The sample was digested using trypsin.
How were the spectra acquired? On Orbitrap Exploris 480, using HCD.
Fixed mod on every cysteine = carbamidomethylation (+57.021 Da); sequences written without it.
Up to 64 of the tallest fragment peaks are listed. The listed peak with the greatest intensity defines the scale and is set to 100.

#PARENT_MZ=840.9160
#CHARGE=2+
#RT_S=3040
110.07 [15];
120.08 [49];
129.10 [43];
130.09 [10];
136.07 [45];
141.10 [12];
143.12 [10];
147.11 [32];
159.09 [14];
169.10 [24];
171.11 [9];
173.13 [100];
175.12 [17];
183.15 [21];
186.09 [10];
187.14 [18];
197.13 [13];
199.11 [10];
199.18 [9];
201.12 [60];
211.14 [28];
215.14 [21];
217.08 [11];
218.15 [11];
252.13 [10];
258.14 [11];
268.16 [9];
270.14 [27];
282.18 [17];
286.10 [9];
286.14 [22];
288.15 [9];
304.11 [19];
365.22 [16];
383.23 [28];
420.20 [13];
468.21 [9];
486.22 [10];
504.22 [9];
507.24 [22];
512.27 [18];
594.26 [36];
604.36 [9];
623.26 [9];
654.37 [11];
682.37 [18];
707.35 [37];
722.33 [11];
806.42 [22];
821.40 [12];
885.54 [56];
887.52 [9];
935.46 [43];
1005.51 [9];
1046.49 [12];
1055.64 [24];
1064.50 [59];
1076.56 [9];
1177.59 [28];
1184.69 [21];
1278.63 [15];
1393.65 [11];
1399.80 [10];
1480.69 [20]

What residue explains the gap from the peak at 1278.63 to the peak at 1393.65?
The residue matching the gap of 115.02 is aspartate (D), residue mass 115.03.

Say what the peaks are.
- y1-H2O, 129.10
- y1-NH3, 130.09
- y1, 147.11
- a2, 173.13
- internal TL-CO, 187.14
- internal TL-H2O, 197.13
- b2, 201.12
- internal TL, 215.14
- internal DT, 217.08
- y2-H2O, 258.14
- b3-H2O, 270.14
- internal SDT-H2O, 286.10
- b3, 288.15
- internal SDT, 304.11
- y4, 420.20
- b5-H2O, 486.22
- b5, 504.22
- y5, 507.24
- y6, 594.26
- y7, 707.35
- y8, 806.42
- y9, 935.46
- y10-H2O, 1046.49
- y10, 1064.50
- y11, 1177.59
- y12, 1278.63
- y13, 1393.65
- y14, 1480.69

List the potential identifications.
SLSDTLEEVLSSSGEK 99%

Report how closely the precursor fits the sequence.
The calculated value is m/z 840.9123, and the resulting error is +4.3 ppm.

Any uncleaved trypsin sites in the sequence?
None.

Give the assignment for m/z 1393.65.
What appears at m/z 1393.65 is y13, namely the last 13 residues (DTLEEVLSSSGEK), charge 1+.

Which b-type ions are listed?
b2, b3 and b5.